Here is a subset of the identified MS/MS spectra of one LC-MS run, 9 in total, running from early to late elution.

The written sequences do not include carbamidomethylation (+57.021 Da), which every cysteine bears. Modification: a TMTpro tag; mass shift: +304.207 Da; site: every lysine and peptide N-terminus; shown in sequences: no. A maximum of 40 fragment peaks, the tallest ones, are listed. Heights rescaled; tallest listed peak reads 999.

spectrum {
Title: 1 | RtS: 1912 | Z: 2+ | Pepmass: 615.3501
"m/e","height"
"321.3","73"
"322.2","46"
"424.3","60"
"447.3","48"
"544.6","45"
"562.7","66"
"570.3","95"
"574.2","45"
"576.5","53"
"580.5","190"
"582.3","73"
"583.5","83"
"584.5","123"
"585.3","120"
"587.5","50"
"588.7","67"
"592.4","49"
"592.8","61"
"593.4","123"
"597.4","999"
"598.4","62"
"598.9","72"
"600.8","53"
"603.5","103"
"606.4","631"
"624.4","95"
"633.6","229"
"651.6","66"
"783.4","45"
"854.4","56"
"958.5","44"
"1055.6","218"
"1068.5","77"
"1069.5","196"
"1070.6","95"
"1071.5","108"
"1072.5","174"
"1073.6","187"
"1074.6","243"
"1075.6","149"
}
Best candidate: GAHVVATDR
ID confidence: 0.90
Error: +0.6 ppm
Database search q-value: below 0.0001
Protein: 2,3-dihydro-2,3-dihydroxybenzoate dehydrogenase (KY5_3428, A0A291QA94)
Ions assigned: {"570.3": "b3", "606.4": "p-H2O++", "651.6": "b4-H2O", "1055.6": "b8"}

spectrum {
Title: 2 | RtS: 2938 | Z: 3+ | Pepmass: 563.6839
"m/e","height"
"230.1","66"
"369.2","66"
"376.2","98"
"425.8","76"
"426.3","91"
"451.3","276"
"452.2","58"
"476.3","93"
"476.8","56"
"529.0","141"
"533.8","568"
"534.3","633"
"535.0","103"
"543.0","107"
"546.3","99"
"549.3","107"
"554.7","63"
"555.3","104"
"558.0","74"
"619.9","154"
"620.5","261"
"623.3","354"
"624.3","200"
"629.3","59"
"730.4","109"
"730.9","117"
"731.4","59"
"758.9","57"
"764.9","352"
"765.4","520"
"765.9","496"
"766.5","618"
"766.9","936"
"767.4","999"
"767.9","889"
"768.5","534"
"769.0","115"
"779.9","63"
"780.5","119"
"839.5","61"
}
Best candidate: KITDGDK
ID confidence: 0.90
Error: +0.5 ppm
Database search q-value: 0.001
Protein: DNA-directed RNA polymerase subunit beta (rpoB, A0A291QE99)
Ions assigned: {"369.2": "b1++", "425.8": "b2++", "451.3": "y1", "452.2": "y1 iso1", "476.3": "b3++", "476.8": "y6++", "534.3": "b4++", "549.3": "y2-NH3", "558.0": "p-H2O+++", "619.9": "b6++", "623.3": "y3", "839.5": "y5"}

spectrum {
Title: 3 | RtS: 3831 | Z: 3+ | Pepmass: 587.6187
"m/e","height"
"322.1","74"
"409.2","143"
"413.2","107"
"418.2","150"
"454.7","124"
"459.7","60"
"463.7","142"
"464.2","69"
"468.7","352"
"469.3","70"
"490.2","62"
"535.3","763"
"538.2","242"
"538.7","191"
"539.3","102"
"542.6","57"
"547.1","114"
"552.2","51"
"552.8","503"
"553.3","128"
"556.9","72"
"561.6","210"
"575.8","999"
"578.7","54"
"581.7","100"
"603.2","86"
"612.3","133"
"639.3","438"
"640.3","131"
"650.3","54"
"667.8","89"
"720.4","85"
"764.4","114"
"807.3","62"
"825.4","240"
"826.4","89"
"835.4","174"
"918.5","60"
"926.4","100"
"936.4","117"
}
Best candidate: TEDGGATWTESFR
ID confidence: 0.99
Error: +0.3 ppm
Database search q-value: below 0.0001
Protein: Putative oxidoreductase (Putative secreted protein) (KY5_7082, A0A291QJV4)
Ions assigned: {"322.1": "y2", "409.2": "y3", "413.2": "y6++", "418.2": "b6++", "454.7": "y7-H2O++", "459.7": "b7-H2O++", "463.7": "y7++", "468.7": "b7++", "490.2": "y8-H2O++", "535.3": "b2", "538.2": "y4", "552.8": "b8-H2O++", "581.7": "p-H2O+++", "603.2": "b9-H2O++", "612.3": "b9++", "639.3": "y5", "640.3": "y5 iso1", "650.3": "b3", "667.8": "b10-H2O++", "720.4": "b11++", "764.4": "b5", "807.3": "y6-H2O", "825.4": "y6", "826.4": "y6 iso1", "835.4": "b6", "918.5": "b7-H2O", "926.4": "y7", "936.4": "b7"}

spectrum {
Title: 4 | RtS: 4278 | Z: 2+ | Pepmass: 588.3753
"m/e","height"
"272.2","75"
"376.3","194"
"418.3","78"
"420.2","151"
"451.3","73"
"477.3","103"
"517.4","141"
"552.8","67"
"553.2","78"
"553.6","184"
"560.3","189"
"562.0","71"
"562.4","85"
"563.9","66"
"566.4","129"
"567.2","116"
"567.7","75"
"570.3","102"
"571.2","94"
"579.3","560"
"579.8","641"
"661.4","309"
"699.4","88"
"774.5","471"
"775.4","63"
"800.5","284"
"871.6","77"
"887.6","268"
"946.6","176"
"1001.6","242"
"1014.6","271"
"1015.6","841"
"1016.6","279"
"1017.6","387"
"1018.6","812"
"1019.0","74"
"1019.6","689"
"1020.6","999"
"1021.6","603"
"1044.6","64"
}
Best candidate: ATLALLNR
ID confidence: 0.99
Error: +0.2 ppm
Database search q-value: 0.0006
Ions assigned: {"272.2": "y2-NH3", "376.3": "b1", "477.3": "b2", "562.4": "a3", "579.8": "p-H2O++", "661.4": "b4", "699.4": "y6", "774.5": "b5", "775.4": "b5 iso1", "800.5": "y7", "887.6": "b6", "1001.6": "b7"}

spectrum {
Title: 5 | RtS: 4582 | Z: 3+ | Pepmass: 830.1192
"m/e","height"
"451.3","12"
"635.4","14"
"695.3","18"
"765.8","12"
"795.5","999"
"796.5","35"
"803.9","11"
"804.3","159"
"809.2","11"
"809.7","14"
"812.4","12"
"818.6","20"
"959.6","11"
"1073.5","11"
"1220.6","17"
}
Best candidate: QLLNHTSGIFNYTEDK
ID confidence: 0.90
Error: +4.1 ppm
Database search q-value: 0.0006
Protein: D-alanyl-D-alanine carboxypeptidase (KY5_2683c, A0A291Q7J8)
Ions assigned: {"451.3": "y1", "796.5": "y4", "1073.5": "y6", "1220.6": "y7"}

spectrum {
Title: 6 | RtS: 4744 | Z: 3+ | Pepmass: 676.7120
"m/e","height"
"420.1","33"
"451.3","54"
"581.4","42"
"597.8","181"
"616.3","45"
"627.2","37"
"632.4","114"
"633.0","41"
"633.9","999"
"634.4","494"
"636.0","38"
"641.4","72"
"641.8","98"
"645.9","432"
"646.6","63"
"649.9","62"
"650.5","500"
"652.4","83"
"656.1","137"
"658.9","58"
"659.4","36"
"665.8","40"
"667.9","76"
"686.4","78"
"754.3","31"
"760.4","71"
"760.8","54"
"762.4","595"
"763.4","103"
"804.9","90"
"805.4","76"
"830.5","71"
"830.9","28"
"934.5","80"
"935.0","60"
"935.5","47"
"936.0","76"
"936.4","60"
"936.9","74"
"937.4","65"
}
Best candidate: DAGVDVPLRDFGIPPR
ID confidence: 0.85
Error: +0.8 ppm
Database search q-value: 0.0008
Protein: 1-deoxy-D-xylulose-5-phosphate synthase (dxs, A0A291QIA1)
Ions assigned: {"420.1": "b1", "633.9": "y11++", "686.4": "y6", "762.4": "b5", "763.4": "b5 iso1", "804.9": "y15++", "830.5": "b13++"}

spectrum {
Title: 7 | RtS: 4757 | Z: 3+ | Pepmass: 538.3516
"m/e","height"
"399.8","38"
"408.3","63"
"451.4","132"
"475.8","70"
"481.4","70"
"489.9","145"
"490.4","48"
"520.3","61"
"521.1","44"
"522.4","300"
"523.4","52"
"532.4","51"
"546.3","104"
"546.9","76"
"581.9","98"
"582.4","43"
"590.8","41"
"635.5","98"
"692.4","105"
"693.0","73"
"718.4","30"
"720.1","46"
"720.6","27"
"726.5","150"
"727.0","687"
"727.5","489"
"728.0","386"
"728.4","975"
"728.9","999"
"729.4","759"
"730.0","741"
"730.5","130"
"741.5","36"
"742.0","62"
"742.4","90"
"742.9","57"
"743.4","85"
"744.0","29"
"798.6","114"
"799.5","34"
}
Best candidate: RLLQYLAK
ID confidence: 0.90
Error: +0.5 ppm
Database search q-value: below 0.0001
Protein: Small ribosomal subunit protein uS15 (rpsO, A0ABY3WJI7)
Ions assigned: {"408.3": "b4++", "451.4": "y1", "489.9": "b5++", "522.4": "y2", "523.4": "y2 iso1", "546.3": "b6++ or a2", "581.9": "b7++", "635.5": "y3", "798.6": "y4", "799.5": "y4 iso1"}

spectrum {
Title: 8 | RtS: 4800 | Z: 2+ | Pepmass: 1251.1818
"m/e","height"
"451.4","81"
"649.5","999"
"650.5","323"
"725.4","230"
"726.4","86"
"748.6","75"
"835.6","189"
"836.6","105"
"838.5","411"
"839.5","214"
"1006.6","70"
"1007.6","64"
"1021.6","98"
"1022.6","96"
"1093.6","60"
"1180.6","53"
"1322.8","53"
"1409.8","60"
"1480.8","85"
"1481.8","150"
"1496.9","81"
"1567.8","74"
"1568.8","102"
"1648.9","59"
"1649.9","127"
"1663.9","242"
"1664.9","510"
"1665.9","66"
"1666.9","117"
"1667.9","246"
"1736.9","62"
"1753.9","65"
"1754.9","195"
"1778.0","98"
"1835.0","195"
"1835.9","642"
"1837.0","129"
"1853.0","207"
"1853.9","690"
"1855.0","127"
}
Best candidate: AYGELPASSGGWSVSVPTK
ID confidence: 0.99
Error: +1.3 ppm
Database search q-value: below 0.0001
Protein: Peptidase S8/S53 domain-containing protein (KY5_5080, A0A291QEW0)
Ions assigned: {"451.4": "y1", "649.5": "y3", "650.5": "y3 iso1", "725.4": "b4", "726.4": "b4 iso1", "748.6": "y4", "835.6": "y5", "836.6": "y5 iso1", "838.5": "b5", "839.5": "b5 iso1", "1006.6": "b7", "1021.6": "y7", "1093.6": "b8", "1180.6": "b9", "1480.8": "b12", "1567.8": "b13", "1648.9": "b14-H2O", "1649.9": "b14-NH3", "1663.9": "y14", "1666.9": "b14", "1736.9": "b15-NH3", "1753.9": "b15", "1835.0": "b16-H2O", "1853.0": "b16"}

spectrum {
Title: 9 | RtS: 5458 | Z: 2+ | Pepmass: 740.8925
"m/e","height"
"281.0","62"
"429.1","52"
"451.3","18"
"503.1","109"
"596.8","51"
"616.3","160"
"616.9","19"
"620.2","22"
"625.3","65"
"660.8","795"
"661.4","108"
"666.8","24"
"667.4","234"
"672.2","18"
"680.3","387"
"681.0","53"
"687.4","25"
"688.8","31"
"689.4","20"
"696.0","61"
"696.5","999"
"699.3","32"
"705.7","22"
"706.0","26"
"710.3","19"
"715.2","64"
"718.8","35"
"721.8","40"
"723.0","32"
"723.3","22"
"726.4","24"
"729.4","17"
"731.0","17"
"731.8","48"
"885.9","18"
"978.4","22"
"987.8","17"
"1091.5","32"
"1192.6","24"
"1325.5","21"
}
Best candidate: VVWCELTGAAA
ID confidence: 0.90
Error: -0.8 ppm
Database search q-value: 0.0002
Protein: Serine phosphatase RsbU, regulator of sigma subunit (KY5_4230, A0A291QCE5)
Ions assigned: {"503.1": "y6 or b2", "661.4": "a3", "689.4": "b3", "731.8": "p-H2O++", "1091.5": "b6", "1192.6": "b7"}

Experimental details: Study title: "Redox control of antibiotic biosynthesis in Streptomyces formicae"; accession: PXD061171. Organism of origin: Streptomyces formicae. The sample: material: whole-cell biomass; medium: SFM agar; time: 5 days growth. Digestion enzyme: trypsin. Recorded with CID fragmentation (instrument: Orbitrap Eclipse). Expect fragment mass errors of up to 0.5 m/z.